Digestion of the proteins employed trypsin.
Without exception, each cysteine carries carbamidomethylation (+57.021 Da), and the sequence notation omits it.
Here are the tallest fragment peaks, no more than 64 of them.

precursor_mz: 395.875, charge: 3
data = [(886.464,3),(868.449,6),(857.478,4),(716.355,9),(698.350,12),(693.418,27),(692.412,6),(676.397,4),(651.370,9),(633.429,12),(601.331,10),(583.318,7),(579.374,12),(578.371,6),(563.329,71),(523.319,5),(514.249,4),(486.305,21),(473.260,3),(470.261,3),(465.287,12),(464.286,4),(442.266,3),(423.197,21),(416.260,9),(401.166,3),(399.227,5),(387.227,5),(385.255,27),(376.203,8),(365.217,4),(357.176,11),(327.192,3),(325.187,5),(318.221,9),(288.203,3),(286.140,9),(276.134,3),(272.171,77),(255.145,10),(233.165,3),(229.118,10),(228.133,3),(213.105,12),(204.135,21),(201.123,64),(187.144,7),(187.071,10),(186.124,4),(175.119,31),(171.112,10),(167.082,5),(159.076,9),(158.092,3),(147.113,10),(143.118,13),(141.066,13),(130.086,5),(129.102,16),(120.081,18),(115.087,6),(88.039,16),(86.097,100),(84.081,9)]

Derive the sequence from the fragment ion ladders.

Precursor m/z 395.875 at 3+ works out to 1184.603 Da neutral mass.

y ions in order from the C-terminus, measured from water plus a proton (19.018):
y1 175.119: +156.101 = R
y2 272.171: +97.052 = P
y3 385.255: +113.084 = L/I
y4 486.305: +101.050 = T
y5 601.331: +115.026 = D
y6 716.355: +115.024 = D
y8 886.464: +170.109 = a gap that could be A + V, or G + L/I
Difference between MH+ and the last y ion: 299.15 = a gap that could be L/I + W

Start at 1.007 (a proton) and follow the b series from the N-terminus:
b ion 187.071: +186.064 = a gap that could be W, or A + D, or E + G
b ion 357.176: +170.105 = a gap that could be A + V, or G + L/I
b ion 470.261: +113.085 = L/I

Between the cleavages of b 187.071 and y 886.464, by the precursor mass: 113.08 = L/I
Between the cleavages of b 357.176 and y 886.464, by the precursor mass: 57.02 = G

Reading, N- to C-terminus: [gap 186.064]LGLDDTLPR (unresolved stretches are given as masses). I and L are not distinguished.

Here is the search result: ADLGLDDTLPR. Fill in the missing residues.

AD accounts for the 186.064 gap (calc. 186.064).
Whole peptide: calculated 1184.604 Da, measured 1184.603.

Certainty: near certain
Labelled peaks: 86.097 is imm(L/I), 88.039 is imm(D), 143.118 is internal LG-CO, 158.092 is y_1-NH3, 159.076 is a_2, 171.112 is internal LG, 175.119 is y_1, 187.071 is b_2, 201.123 is internal DL-CO, 229.118 is internal DL, 255.145 is y_2-NH3, 272.171 is y_2, 286.140 is internal DLG, 357.176 is b_4, 385.255 is y_3, 399.227 is internal DLGL, 401.166 is internal GLDD, 442.266 is a_5, 470.261 is b_5, 486.305 is y_4, 583.318 is y_5-H2O, 601.331 is y_5, 698.350 is y_6-H2O, 716.355 is y_6, 868.449 is y_8-H2O, 886.464 is y_8